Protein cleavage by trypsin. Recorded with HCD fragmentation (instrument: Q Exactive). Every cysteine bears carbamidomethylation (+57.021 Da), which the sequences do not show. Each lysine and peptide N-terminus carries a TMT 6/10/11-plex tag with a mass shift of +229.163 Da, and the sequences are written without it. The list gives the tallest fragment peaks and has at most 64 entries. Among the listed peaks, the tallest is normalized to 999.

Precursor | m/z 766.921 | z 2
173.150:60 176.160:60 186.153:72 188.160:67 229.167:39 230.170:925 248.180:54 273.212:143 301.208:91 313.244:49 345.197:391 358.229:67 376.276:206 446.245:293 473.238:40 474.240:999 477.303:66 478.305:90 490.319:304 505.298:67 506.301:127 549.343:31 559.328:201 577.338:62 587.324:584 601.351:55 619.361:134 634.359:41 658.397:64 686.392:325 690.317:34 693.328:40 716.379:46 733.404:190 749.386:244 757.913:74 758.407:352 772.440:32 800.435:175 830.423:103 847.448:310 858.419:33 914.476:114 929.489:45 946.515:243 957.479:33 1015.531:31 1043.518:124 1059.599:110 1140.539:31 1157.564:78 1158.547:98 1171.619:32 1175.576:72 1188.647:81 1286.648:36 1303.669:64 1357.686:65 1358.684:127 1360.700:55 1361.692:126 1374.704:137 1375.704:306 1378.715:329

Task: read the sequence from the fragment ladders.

The precursor has m/z 766.921 and charge 2+, which gives a neutral mass of 1531.827 Da.

y series, C-terminal residue first, counted from water plus a proton (19.018):
y1 376.276: +357.258 = K(+229.16)
y2 490.319: +114.043 = N
y3 619.361: +129.042 = E
y4 733.404: +114.043 = N
y5 847.448: +114.044 = N
y6 946.515: +99.067 = V
y7 1059.599: +113.084 = L/I
y8 1188.647: +129.048 = E
Spacing between the final y ion and MH+: 344.19 = D with the terminal +229.16

For the b series, read from the N-terminus and start from a proton (1.007):
b1 345.197: +344.190 = D with the terminal +229.16
b2 474.240: +129.043 = E
b3 587.324: +113.084 = L/I
b4 686.392: +99.068 = V
b5 800.435: +114.043 = N
b6 914.476: +114.041 = N
b7 1043.518: +129.042 = E
b8 1157.564: +114.046 = N
The whole peptide (MH+ - H2O) lies 357.26 above the last b ion, matching K(+229.16)

Match: DEIVNNENK, calculated mass 1531.825 Da. The ladders do not distinguish L from I.

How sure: 0.99
Fragment ions: 230.170 [whole tag]; 345.197 [b(1)]; 376.276 [y(1)]; 446.245 [a(2)]; 474.240 [b(2)]; 490.319 [y(2)]; 559.328 [a(3)]; 587.324 [b(3)]; 601.351 [y(3)-18]; 619.361 [y(3)]; 658.397 [a(4)]; 686.392 [b(4)]; 716.379 [y(4)-17]; 733.404 [y(4)]; 757.913 [parent-18(2+)]; 758.407 [parent-17(2+)]; 772.440 [a(5)]; 800.435 [b(5)]; 830.423 [y(5)-17]; 847.448 [y(5)]; 914.476 [b(6)]; 929.489 [y(6)-17]; 946.515 [y(6)]; 1015.531 [a(7)]; 1043.518 [b(7)]; 1059.599 [y(7)]; 1140.539 [b(8)-17]; 1157.564 [b(8)]; 1171.619 [y(8)-17]; 1188.647 [y(8)]